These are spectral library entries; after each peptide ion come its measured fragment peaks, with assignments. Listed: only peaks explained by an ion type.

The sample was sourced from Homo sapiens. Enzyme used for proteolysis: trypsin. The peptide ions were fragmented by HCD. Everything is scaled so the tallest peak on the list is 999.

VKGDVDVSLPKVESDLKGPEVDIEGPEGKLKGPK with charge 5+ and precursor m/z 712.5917
<peaks>
127.087, 49 <internal-GP-CO>
129.102, 999 <y1-H2O+>
155.082, 48 <internal-GP>
201.124, 44 <internal-SL>
215.103, 39 <internal-DV>
226.155, 163 <y2-H2O+>
227.103, 52 <internal-PE>
228.170, 98 <b2+>
244.165, 59 <y2+>
284.124, 100 <internal-GPE>
301.187, 124 <y3+>
364.244, 57 <y7++>
387.150, 81 <internal-GDVD>
400.219, 46 <b4+>
429.282, 50 <y4+>
477.291, 136 <y9++>
505.802, 285 <y10++>
542.367, 45 <y5+>
570.325, 38 <y11++>
614.312, 61 <b6+>
626.680, 67 <y18+++>
626.866, 42 <y12++>
656.324, 73 <internal-PKVESD>
664.378, 39 <y19+++>
684.378, 73 <y13++>
727.480, 102 <y7+>
733.917, 42 <y14++>
734.418, 47 <y14++ isotope>
784.913, 64 <b15++>
798.433, 56 <y15++>
800.418, 39 <b8+>
807.768, 49 <y23+++>
846.959, 95 <y16++>
856.523, 67 <y8+>
875.471, 230 <y17++>
882.816, 117 <y25+++>
913.499, 64 <b9+>
949.522, 64 <y27+++>
953.577, 93 <y9+>
1010.602, 203 <y10+>
1020.894, 42 <y29+++>
1139.643, 94 <y11+>
1211.150, 60 <y23++>
1252.736, 40 <y12+>
1367.759, 40 <y13+>
</peaks>
Posterior probability: 99%

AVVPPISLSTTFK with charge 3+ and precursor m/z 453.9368
<peaks>
120.081, 916 <imm. F>
129.103, 323 <y1-H2O+>
130.087, 125 <y1-NH3+>
143.118, 999 <a2+>
147.113, 272 <y1+>
167.118, 43 <internal-PP-CO>
169.134, 195 <internal-VP-CO>
171.113, 658 <b2+>
173.129, 387 <internal-IS-CO>
183.150, 175 <internal-PI-CO>
195.113, 114 <internal-PP>
197.129, 184 <internal-VP>
201.124, 257 <internal-IS>
211.145, 113 <internal-PI>
252.172, 104 <b3-H2O+>
270.182, 229 <b3+>
276.171, 53 <y2-H2O+>
294.183, 292 <y2+>
298.178, 99 <internal-PIS>
308.199, 330 <internal-PPI>
339.241, 102 <a4+>
367.236, 400 <b4+>
377.219, 300 <y3-H2O+>
395.230, 393 <y3+>
464.289, 420 <b5+>
496.275, 206 <y4+>
497.285, 202 <y9++>
536.807, 131 <y10-H2O++>
545.812, 484 <y10++>
583.311, 632 <y5+>
696.395, 246 <y6+>
765.415, 56 <y7-H2O+>
783.424, 688 <y7+>
993.565, 291 <y9+>
</peaks>
Posterior probability: 99%

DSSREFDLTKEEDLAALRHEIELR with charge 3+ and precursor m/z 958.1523
<peaks>
175.119, 449 <y1+>
288.203, 999 <y2+>
417.246, 59 <y3+>
446.200, 61 <b4+>
468.257, 64 <y7-NH3++>
530.327, 135 <y4+>
654.812, 67 <b11++>
659.374, 53 <y5+>
660.890, 782 <y11++>
718.405, 120 <y12++>
718.903, 136 <y12++ isotope>
719.331, 68 <b12++>
722.313, 63 <b6+>
776.844, 95 <b13++>
782.928, 106 <y13++>
796.433, 195 <y6+>
837.335, 492 <b7+>
890.803, 79 <y22+++>
919.809, 473 <y23+++>
950.426, 89 <b8+>
952.146, 184 <prec-H2O+++>
952.479, 795 <prec-NH3+++>
962.024, 80 <y16++>
1018.560, 498 <y17++>
1039.015, 52 <b18++>
1048.599, 80 <y8-NH3+>
1051.471, 122 <b9+>
1076.080, 71 <y18++>
1149.621, 96 <y19++>
1163.567, 54 <b20-NH3++>
1172.077, 58 <b20++>
1190.670, 58 <y10-NH3+>
1205.633, 55 <y20-NH3++>
1214.135, 100 <y20++>
1284.635, 111 <b22-NH3++>
1293.128, 379 <b22++>
1308.616, 80 <b11+>
1335.682, 61 <y22++>
1349.681, 58 <b23++>
1437.656, 77 <b12+>
1438.670, 83 <b12+ isotope>
1552.674, 241 <b13+>
</peaks>
Posterior probability: 99%